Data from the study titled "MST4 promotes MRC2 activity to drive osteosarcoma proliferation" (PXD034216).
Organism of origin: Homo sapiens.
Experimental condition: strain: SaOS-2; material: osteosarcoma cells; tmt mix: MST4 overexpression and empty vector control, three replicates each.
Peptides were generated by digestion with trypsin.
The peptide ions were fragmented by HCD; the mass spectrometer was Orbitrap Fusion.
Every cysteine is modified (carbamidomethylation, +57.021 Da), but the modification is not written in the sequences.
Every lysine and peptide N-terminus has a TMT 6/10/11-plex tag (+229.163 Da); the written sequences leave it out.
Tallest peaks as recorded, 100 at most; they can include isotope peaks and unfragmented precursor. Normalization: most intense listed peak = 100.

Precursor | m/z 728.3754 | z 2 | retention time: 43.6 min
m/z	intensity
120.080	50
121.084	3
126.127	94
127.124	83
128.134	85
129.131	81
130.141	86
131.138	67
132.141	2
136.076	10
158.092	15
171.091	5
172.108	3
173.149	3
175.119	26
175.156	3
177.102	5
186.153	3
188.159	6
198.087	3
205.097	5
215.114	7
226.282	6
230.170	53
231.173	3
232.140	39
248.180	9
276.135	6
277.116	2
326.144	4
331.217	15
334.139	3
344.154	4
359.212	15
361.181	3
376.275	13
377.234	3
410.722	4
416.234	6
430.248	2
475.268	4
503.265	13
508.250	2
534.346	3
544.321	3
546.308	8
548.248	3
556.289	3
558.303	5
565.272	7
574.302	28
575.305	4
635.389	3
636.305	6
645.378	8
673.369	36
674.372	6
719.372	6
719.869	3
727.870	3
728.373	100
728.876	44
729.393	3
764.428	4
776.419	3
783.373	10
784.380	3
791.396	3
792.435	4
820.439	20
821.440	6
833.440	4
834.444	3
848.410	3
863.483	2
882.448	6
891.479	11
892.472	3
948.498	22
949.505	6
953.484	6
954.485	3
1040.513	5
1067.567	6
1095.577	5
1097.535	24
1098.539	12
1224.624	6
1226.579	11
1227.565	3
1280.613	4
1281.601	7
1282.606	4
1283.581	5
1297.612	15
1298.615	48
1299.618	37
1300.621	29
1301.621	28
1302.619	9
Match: EGSAVFAGFEGR
Conf.: firm
Not ruled out: none in contention
Theoretical neutral mass: 1454.7357 Da
Error: +0.4 ppm
Share of listed intensity explained: 78%
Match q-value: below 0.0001
Source protein: MSL complex subunit 3 (MSL3, Q8N5Y2)
Stretches of unproven order: none
Annotated peaks: precursor++ (728.373); reporter (126.127); reporter (130.141); reporter (128.134); reporter (127.124); reporter (129.131); reporter (131.138); whole tag (230.170); immonium F (120.080); precursor++ iso1 (728.876); y2 (232.140); b5 (673.369); b4 (574.302); y1 (175.119); y11 (1097.535); b8 (948.498); b6 (820.439); b1 (359.212); y1-NH3 (158.092); a1 (331.217); b3 (503.265); y11 iso1 (1098.539); b7 (891.479); y7 (783.373); a4 (546.308); a5 (645.378); y2-NH3 (215.114); y5 (565.272); y6 (636.305); int(FAG) (276.135); y9 (953.484); precursor-H2O++ (719.372); b5 iso1 (674.372); b8 iso1 (949.505); y8 (882.448); b2 (416.234); b6 iso1 (821.440); y10 (1040.513); int(GF-CO) (177.102); int(GF) (205.097); b4 iso1 (575.305); y3-NH3 (344.154); a3 (475.268); precursor-H2O++ iso1 (719.869); int(GFE) (334.139); y5-NH3 (548.248); immonium F iso1 (121.084); y7 iso1 (784.380); y3 (361.181); y9 iso1 (954.485); whole tag iso1 (231.173); b4-H2O (556.289); a7 (863.483); reporter iso1 (132.141); y4 (508.250); int(FE) (277.116)